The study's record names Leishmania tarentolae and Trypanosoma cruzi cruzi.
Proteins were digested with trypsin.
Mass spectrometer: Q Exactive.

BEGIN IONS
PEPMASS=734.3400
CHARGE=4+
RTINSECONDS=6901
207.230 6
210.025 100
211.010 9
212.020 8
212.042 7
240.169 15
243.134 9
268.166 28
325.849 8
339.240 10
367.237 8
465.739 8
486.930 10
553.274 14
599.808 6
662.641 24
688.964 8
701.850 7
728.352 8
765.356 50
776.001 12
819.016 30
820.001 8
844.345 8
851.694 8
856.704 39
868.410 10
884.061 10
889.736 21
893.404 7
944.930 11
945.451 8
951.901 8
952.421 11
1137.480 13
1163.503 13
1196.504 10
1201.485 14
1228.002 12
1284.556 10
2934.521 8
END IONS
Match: GPIVLEFDSYRYVGHSM(ox)SDPDSQYR, 90%
Formula: C129H188N34O43S | Calculated mass: 2933.3290 Da | Error: +0.6 ppm | Intensity explained: 49% | Bond coverage: 7 of 24 | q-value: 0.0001 | Precursor neutral mass: 2933.331 Da | Stretches of unproven order: G1-I3, F7-H15, S16-D19, P20-D21, S22-R25
Matched peaks: y6 765.356, y21³⁺ 856.704, y20³⁺ 819.016, b3 268.166, y22³⁺ 889.736, a3 240.169, y10 1201.485, y4 553.274, y19²⁺ 1163.503, y10-CH4SO 1137.480, y19³⁺ 776.001, y20²⁺ 1228.002, y21²⁺ 1284.556, a4 339.240, internal-LE 243.134, b4 367.237